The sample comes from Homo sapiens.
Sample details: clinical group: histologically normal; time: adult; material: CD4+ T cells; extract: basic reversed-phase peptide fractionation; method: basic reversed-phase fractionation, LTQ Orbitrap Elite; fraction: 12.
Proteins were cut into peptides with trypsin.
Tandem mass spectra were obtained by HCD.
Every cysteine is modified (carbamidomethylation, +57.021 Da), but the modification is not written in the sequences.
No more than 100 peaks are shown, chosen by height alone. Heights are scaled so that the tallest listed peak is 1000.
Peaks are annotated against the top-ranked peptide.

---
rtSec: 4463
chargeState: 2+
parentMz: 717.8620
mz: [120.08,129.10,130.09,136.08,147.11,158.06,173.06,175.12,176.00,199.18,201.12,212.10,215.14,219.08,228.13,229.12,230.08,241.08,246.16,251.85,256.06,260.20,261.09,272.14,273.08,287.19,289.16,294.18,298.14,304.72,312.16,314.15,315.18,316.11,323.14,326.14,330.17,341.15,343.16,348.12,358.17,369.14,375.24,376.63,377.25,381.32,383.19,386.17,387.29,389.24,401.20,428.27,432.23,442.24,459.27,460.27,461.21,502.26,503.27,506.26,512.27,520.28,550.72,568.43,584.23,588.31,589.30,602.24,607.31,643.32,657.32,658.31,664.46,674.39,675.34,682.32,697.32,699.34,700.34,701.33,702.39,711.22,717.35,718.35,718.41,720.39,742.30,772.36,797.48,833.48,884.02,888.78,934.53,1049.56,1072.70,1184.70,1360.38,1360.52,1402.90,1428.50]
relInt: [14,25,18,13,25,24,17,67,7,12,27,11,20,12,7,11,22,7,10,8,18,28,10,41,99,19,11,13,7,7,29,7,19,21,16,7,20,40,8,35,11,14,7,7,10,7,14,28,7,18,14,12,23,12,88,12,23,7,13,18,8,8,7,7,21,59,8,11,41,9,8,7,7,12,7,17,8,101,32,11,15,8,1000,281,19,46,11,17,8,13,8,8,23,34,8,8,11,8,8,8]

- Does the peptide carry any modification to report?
  Affirmative: carbamylation on the N-terminus.

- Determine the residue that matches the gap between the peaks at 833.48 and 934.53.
  Taking the difference yields 101.05, in agreement with threonine (T), residue mass 101.05.

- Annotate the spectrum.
  147.11 y1
260.20 y2
389.24 y3
520.28 y4
607.31 y5
720.39 y6
833.48 y7
934.53 y8
1049.56 y9
158.06 b1
273.08 b2
386.17 b3
602.24 b5
129.10 y1-H2O
130.09 y1-NH3
502.26 y4-H2O
589.30 y5-H2O
702.39 y6-H2O
256.06 b2-NH3
369.14 b3-NH3
584.23 b5-H2O
697.32 b6-H2O
358.17 a3
312.16 int(LDT-H2O)
330.17 int(LDT)
348.12 int(SME)
461.21 int(LSME)

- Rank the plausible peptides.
  [Carbamyl]-NDLDTLLSMEIK
Probability correct: 99%
Alternatives: none

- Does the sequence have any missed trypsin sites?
  There are none.

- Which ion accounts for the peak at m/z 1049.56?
  The signal at m/z 1049.56 corresponds to y9, namely the last 9 residues (DTLLSMEIK), charge 1+.